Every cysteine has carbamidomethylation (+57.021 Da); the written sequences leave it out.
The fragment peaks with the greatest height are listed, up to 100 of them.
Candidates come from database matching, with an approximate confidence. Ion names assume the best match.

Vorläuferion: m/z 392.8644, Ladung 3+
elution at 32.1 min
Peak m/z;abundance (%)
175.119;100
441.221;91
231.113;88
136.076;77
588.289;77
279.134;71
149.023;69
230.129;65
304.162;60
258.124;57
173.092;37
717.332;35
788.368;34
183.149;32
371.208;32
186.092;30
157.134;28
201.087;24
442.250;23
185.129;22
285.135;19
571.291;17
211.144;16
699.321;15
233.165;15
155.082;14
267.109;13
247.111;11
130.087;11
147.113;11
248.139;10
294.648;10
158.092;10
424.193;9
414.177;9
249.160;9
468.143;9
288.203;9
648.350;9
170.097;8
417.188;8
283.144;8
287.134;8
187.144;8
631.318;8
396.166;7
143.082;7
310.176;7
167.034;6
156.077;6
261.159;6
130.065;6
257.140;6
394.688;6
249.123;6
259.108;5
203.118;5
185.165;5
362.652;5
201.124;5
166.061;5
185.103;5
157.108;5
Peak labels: y1-H2O+ at 157.108; internal-LA-CO at 157.134; y1-NH3+ at 158.092; internal-AE-CO at 173.092; y1+ at 175.119; internal-LA at 185.129; internal-AE at 201.087; internal-FL-CO at 233.165; a2+ at 248.139; internal-FH-CO at 257.140; b2-H2O+ at 258.124; b2-NH3+ at 259.108; internal-FL at 261.159; internal-HE at 267.109; internal-FH at 285.135; y2-NH3+ at 287.134; y4++ at 294.648; y2+ at 304.162; b3-H2O+ at 371.208; y6++ at 394.688; internal-EFH-H2O at 396.166; internal-EFH at 414.177; y3-NH3+ at 424.193; y3+ at 441.221; b4-H2O+ at 442.250; b5-H2O+ at 571.291; y4+ at 588.289; y5-H2O+ at 699.321; y5+ at 717.332; y6+ at 788.368
Top hit: QFLAEFHER
Match confidence: confident
Modified residues: none
Error: -0.8 ppm
Intensity explained: 55%
Bond coverage: 6 of 8
Organism: Equus caballus
Precursor neutral mass: 1175.571 Da

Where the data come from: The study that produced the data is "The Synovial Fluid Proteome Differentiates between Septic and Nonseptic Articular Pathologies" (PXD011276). Species sampled: Equus caballus. Conditions of this sample: material: synovial fluid; health: osteochondrosis; extract: ProteoMiner low-abundance protein enrichment, on-bead tryptic digest. Protease: trypsin. Run on Q Exactive.